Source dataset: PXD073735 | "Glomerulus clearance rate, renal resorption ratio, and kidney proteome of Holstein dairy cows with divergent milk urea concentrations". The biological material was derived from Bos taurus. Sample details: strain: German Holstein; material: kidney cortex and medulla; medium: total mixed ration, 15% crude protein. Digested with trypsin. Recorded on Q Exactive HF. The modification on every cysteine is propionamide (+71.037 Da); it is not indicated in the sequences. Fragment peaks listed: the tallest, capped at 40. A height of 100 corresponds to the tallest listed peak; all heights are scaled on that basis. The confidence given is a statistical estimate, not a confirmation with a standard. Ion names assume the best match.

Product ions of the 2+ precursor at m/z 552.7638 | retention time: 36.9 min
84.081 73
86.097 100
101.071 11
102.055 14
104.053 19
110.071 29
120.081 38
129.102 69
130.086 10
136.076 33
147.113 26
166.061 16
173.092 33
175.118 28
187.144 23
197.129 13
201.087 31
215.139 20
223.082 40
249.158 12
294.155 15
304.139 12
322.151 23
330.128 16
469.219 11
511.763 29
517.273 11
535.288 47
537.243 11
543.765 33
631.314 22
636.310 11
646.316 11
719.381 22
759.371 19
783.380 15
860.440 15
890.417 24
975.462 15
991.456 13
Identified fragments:
- y1 +R, 175.12
- y5, 537.24
- y6 +V, 636.31
- b1 +(+27.99)-H, 166.06
- b2 +G, 223.08
- b3 +V, 322.15
- b4 +F, 469.22
- b8, 783.38
- y7-CH4SO, 719.38
- b3-H2O, 304.14
- a3, 294.16
- parent-H2O^2, 543.77
- imm. M, 104.05
- imm. H, 110.07
- imm. F, 120.08
Sequences that fit:
* (+27.99)-HGVFVGSAM(+15.99)R (0.80)